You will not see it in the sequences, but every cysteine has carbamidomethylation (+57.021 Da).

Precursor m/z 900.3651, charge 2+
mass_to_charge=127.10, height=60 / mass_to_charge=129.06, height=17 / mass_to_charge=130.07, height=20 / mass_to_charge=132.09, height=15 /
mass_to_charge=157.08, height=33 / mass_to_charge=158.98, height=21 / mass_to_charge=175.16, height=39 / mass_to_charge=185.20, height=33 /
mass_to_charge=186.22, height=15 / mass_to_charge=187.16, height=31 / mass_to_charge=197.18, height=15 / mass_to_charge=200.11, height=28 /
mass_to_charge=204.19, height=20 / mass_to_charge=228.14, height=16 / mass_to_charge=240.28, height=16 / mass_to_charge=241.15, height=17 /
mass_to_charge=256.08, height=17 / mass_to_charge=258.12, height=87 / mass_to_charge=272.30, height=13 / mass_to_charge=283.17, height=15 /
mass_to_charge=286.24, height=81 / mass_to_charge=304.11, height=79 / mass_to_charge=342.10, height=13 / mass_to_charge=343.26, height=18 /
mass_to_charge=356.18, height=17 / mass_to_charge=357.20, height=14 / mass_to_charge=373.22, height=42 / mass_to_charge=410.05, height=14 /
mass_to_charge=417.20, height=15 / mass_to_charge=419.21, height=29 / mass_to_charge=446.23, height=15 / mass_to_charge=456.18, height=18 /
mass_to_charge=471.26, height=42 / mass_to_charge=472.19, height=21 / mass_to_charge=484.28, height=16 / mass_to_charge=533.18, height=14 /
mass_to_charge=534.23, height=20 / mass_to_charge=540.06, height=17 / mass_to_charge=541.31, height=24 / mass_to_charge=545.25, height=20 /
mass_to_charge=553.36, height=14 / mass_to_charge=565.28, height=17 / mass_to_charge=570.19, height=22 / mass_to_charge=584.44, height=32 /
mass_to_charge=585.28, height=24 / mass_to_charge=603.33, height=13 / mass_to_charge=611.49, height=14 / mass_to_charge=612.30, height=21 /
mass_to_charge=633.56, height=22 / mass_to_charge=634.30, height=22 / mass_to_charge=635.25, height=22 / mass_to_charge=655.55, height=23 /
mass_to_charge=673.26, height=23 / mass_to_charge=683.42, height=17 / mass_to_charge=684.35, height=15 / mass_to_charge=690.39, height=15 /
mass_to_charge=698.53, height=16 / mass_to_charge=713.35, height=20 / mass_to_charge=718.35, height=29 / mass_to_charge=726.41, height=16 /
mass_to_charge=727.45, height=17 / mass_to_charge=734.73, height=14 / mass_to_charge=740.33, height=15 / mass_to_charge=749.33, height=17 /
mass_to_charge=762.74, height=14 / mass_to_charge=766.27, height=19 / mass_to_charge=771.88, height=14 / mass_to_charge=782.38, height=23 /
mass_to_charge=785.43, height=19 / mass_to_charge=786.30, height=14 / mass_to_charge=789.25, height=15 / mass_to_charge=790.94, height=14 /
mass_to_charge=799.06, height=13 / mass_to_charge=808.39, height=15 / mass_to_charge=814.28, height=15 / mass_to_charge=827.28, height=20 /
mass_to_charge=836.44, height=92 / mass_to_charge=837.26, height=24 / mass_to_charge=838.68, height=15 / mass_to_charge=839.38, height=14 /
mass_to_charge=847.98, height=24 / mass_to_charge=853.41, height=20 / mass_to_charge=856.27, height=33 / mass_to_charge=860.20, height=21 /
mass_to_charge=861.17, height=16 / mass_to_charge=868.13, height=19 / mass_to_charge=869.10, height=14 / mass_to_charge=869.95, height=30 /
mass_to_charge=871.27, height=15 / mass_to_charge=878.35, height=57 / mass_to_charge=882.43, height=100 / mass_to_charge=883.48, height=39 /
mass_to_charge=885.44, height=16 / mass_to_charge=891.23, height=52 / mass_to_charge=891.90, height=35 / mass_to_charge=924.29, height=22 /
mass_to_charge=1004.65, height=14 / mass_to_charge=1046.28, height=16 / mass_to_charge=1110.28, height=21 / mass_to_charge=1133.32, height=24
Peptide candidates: {"VWADMSGEAAM(ox)TDDER": "98%"}
Modifications: oxidation on M11
Monoisotopic mass: 1798.7138 Da
Precursor error: +1.0 ppm
Cleavages seen: 11 of 15
Order taken from the database: V1-W2, A3-M5, G7-E8
Ions assigned: a2 (258.12) | b2 (286.24) | y2 (304.11) | precursor-H2O++ (891.23) | y1 (175.16) | y1-H2O (157.08) | y3 (419.21) | y6 (782.38) | y8 (924.29) | y5 (635.25) | y10 (1110.28) | immonium W (158.98) | y4 (534.23) | y7 (853.41) | b6 (690.39) | b5 (603.33)

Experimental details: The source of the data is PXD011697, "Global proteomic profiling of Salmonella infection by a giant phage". The origin of the sample is Salmonella phage SPN3US. Conditions of this sample: material: cells; medium: M9CA medium with glucose. Digest: trypsin. Instrument: Orbitrap Fusion Lumos. MS2 resolution: low (0.5 m/z tolerance).